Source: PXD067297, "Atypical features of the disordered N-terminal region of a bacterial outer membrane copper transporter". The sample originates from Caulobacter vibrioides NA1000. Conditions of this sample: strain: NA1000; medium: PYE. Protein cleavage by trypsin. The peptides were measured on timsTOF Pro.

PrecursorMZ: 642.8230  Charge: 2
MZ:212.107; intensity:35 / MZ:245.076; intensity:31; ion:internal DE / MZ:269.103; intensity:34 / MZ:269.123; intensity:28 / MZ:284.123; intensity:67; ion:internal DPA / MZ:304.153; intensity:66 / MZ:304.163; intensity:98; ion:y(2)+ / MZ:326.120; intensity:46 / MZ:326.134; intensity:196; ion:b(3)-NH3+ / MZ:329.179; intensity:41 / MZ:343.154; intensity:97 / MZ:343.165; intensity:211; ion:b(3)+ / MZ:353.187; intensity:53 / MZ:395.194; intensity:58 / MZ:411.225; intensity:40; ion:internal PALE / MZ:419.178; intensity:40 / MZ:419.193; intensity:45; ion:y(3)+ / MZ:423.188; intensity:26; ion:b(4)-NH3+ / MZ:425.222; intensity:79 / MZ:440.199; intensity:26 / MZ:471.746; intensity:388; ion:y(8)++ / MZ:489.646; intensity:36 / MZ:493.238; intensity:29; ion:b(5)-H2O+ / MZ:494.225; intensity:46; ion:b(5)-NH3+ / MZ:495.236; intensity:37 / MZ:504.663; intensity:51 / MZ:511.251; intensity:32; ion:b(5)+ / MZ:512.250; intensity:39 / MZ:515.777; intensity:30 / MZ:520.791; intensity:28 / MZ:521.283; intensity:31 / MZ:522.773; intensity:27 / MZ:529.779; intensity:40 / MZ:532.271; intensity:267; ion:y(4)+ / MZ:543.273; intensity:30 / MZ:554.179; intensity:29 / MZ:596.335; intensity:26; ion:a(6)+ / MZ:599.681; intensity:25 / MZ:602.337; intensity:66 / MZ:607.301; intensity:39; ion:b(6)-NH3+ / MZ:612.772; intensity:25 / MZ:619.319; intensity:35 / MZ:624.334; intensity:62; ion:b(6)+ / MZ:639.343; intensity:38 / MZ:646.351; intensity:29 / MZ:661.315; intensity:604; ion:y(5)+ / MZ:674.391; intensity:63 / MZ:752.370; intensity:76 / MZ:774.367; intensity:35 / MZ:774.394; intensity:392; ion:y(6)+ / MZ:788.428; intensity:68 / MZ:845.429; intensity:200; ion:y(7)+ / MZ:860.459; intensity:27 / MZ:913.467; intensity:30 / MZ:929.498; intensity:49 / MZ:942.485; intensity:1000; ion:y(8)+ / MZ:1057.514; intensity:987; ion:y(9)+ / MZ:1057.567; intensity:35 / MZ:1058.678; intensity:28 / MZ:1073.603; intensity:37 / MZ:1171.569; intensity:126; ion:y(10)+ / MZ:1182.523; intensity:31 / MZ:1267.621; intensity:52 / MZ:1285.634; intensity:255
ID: INDPALEIDER
Confidence: confident
Molecular formula: C54H89N15O21; Organism: Caulobacter vibrioides; Precursor neutral mass: 1283.631 Da; Residues the ladder does not order: E10-R11